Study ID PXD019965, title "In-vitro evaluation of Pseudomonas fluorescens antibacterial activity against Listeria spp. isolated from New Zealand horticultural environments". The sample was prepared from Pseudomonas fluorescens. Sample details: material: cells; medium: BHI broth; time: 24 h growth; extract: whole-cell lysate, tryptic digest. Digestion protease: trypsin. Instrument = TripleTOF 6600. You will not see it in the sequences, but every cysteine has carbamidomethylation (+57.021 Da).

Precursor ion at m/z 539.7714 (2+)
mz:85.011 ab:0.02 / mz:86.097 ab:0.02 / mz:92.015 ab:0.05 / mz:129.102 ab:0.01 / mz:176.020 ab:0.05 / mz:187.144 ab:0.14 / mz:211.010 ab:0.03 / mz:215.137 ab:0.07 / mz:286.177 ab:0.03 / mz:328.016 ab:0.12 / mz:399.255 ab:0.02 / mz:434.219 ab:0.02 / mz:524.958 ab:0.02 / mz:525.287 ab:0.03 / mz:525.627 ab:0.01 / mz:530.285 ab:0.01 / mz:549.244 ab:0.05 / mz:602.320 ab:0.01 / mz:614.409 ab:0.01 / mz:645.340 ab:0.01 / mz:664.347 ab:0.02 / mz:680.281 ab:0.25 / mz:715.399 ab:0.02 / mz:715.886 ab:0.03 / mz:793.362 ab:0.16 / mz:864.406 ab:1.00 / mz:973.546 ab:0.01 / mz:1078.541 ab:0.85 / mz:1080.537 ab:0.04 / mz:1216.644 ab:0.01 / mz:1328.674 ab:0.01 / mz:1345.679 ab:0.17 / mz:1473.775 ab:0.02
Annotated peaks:
  86.097 imm. L/I
  187.144 a2
  215.137 b2
  286.177 b3
  399.255 b4
  434.219 y3
  549.244 y4
  645.340 b6
  680.281 y5
  793.362 y6
  864.406 y7
  1078.541 precursor
Proposed sequence: TIALMDVCR
Est. probability: 99%
Other candidates: -
PTMs: only the fixed ones | Precursor mass error: -2.6 ppm | Intensity explained: 79% | Bonds covered: 5 of 8 | From protein: Peptide chain release factor 3 (prfC, Q3KI56) | Location: 121-129 | Organism: Pseudomonas fluorescens | Observed mass: 1077.528 Da | Order not fixed by the main ion series: T1-I2, V7-R9